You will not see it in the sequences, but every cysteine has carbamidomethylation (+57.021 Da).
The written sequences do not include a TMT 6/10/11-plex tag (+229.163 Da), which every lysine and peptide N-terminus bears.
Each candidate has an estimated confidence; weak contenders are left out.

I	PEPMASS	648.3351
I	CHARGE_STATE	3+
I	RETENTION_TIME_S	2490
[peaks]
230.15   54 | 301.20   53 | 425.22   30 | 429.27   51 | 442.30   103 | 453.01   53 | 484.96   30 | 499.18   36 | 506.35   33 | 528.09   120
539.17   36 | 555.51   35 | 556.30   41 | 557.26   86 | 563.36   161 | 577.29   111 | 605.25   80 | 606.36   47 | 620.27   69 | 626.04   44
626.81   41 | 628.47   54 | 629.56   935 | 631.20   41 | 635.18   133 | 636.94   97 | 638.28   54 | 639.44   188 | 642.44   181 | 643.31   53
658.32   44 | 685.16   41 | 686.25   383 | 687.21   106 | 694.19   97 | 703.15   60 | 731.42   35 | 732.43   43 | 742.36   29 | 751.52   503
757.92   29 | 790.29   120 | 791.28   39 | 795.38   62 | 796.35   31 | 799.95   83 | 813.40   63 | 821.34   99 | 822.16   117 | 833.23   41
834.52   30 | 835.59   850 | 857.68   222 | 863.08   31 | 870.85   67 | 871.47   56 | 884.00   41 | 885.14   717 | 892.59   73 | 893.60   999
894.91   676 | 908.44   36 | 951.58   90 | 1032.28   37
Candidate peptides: unknown

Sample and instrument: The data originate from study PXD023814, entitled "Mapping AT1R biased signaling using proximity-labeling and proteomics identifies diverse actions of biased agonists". Source species: Homo sapiens. Conditions of this sample: material: cells (streptavidin-enriched proximity-labeled proteins); genotype: doxycycline-inducible AT1R-APEX overexpression; extract: biotin-streptavidin enrichment; method: TMT multiplexed labeling, Orbitrap. The proteins had been digested by trypsin. For these spectra the fragmentation method was CID. The fragment scans are low resolution (about ±0.5 m/z).